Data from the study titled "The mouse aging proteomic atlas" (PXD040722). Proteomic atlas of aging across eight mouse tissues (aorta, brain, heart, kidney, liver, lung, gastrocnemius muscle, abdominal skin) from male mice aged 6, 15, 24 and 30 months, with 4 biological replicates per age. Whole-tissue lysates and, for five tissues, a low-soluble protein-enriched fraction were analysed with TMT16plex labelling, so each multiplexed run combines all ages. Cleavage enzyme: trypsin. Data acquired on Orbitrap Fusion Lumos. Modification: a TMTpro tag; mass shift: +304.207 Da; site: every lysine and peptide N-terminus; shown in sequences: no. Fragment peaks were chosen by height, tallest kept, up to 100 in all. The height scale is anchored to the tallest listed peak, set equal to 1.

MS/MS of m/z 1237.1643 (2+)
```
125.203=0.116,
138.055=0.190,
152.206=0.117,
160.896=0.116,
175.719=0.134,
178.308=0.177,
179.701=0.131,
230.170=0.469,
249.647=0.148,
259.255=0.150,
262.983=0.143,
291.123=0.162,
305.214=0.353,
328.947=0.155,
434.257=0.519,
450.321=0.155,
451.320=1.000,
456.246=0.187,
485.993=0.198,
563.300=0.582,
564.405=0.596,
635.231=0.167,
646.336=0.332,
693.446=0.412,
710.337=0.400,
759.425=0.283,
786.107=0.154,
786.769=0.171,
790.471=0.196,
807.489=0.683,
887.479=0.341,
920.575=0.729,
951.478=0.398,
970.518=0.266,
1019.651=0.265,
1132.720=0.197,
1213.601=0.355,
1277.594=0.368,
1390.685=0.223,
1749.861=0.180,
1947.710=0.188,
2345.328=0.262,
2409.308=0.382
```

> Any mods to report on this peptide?
Yes. Modification entry: oxidation on M3 and oxidation on M6.

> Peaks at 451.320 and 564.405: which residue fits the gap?
Observed 113.085, residue mass 113.084, matched to leucine or isoleucine (L/I).

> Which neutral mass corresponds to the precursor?
Take the m/z, subtract 1.00728, multiply what remains by 2, and you get 2472.314 Da.

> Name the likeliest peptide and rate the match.
EEM[Oxidation]LQM[Oxidation]QDIVLNEIK
How sure: 0.99
Alternative assignments: none

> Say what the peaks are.
whole tag 305.214, b1 434.257, y1 451.320, int(QDIV) 456.246, b2 563.300, y2 564.405, b3-CH4SO 646.336, y3 693.446, b3 710.337, b4-CH4SO 759.425, y4 807.489, b5-CH4SO 887.479, y5 920.575, b5 951.478, y6 1019.651, y7 1132.720, b8-CH4SO 1277.594, b9-CH4SO 1390.685

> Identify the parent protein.
DNA polymerase beta (Polb, Q8K409), residues 153 to 167.

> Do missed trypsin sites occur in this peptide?
Missed sites: 0.